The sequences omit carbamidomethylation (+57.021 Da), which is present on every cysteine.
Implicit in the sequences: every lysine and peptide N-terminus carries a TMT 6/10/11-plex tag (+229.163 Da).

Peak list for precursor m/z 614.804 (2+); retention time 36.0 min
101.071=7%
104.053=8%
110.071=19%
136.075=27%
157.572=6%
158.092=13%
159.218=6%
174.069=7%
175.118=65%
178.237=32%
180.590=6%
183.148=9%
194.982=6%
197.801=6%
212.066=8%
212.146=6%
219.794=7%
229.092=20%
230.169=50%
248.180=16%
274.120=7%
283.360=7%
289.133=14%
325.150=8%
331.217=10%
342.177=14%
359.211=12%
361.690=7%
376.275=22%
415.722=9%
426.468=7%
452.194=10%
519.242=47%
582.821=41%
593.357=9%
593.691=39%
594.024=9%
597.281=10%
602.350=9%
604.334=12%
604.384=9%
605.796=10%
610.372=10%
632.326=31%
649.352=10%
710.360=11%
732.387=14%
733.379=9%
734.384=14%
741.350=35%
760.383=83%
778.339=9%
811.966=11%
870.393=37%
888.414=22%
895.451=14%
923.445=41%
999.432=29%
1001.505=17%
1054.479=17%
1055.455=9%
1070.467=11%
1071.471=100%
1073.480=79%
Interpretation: ECIQYMR (99%)
Molecular formula: C49[13C]4H86N13[15N]O15S2; Bonds covered: 6 of 6; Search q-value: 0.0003; Protein's organism: Felis catus; Neutral mass: 1227.593 Da
Fragment matches:
m/z 101.07: immonium Q
m/z 104.05: immonium M
m/z 136.08: immonium Y
m/z 158.09: y1-NH3
m/z 175.12: y1
m/z 230.17: whole tag
m/z 289.13: y2-NH3
m/z 331.22: a1
m/z 359.21: b1
m/z 452.19: y3-NH3
m/z 519.24: b2
m/z 597.28: y4
m/z 604.33: a3
m/z 605.80: parent-H2O^2
m/z 632.33: b3
m/z 710.36: y5
m/z 732.39: a4
m/z 760.38: b4
m/z 870.39: y6
m/z 895.45: a5
m/z 923.45: b5
m/z 1054.48: b6

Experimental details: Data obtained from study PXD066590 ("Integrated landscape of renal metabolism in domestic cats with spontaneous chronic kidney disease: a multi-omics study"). organism=Felis catus. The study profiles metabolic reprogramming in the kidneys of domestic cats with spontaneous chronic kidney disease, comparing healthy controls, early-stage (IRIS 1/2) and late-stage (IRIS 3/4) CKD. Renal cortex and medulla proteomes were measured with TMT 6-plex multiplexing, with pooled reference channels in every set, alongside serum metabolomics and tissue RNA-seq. The sample: material: kidney cortex. Proteins were digested with trypsin. Tandem mass spectra were obtained on Orbitrap Fusion Lumos.